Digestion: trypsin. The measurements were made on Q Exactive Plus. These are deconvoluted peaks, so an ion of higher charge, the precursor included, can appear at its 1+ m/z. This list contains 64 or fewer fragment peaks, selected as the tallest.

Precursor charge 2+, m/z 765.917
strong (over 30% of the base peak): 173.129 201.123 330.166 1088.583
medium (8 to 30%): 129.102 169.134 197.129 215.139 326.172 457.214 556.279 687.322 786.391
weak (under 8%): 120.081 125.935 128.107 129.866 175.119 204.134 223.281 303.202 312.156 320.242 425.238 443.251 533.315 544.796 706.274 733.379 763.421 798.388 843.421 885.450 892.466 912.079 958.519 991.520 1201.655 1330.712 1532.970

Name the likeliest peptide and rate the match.
TVELPVEMVMVVGK
Chance of being right: 0.99
Runners-up: none in contention

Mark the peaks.
204.13 is y2, 303.20 is y3, 533.32 is y5, 763.42 is y7, 892.47 is y8, 1088.58 is y10, 544.80 is y10++, 1330.71 is y12, 201.12 is b2, 330.17 is b3, 443.25 is b4, 129.10 is y1-H2O, 312.16 is b3-H2O, 425.24 is b4-H2O, 173.13 is a2, 169.13 is PV-CO internal, 197.13 is PV internal, 326.17 is PVE internal, 457.21 is PVEM internal, 556.28 is PVEMV internal, 687.32 is PVEMVM internal

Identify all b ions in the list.
b2, b3 and b4.

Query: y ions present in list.
y2, y3, y5, y7, y8, y10 and y12.